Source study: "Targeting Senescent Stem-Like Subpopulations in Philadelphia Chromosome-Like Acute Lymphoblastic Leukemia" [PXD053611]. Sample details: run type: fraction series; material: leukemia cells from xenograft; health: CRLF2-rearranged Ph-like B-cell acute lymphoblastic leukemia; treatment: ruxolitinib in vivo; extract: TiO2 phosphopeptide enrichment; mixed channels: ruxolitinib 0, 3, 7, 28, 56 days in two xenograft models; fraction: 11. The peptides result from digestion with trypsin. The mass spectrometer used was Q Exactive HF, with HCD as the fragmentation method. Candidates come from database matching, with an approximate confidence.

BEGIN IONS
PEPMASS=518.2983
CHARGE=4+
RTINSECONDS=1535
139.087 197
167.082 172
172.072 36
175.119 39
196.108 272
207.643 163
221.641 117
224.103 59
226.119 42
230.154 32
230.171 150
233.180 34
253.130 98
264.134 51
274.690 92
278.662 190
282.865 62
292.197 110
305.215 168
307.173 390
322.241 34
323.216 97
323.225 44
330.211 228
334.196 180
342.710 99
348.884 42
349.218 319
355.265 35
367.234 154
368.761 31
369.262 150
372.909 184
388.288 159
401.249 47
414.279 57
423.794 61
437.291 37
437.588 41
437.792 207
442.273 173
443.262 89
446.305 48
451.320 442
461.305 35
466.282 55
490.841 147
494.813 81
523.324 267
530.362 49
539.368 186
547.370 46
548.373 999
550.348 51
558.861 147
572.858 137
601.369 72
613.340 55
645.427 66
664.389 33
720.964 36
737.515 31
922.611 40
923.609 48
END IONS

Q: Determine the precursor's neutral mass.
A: Neutral mass = 4 × (m/z − 1.00728) = 2069.164 Da.

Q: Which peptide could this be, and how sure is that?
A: (tmtpro)-K(tmtpro)HNGVGGS(ph)PPK(tmtpro)
Chance of being right: 99%
Alternative assignments: none close

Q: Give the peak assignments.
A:
548.373: y2
451.320: y1
349.218: b4+++
523.324: b4++
330.211: b3+++
437.792: b2++
305.215: cleaved tag
369.262: b1++
572.858: b5++
292.197: b2+++
323.216: y3++
274.690: y2++
494.813: b3++
601.369: b6++
645.427: y3
530.362: y2-H2O
401.249: b6+++
172.072: internal-NG
664.389: b8-H3PO4++
737.515: b1

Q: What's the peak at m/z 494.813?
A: Peak m/z 494.813 -> b3++: the first 3 residues (KHN), charge 2+.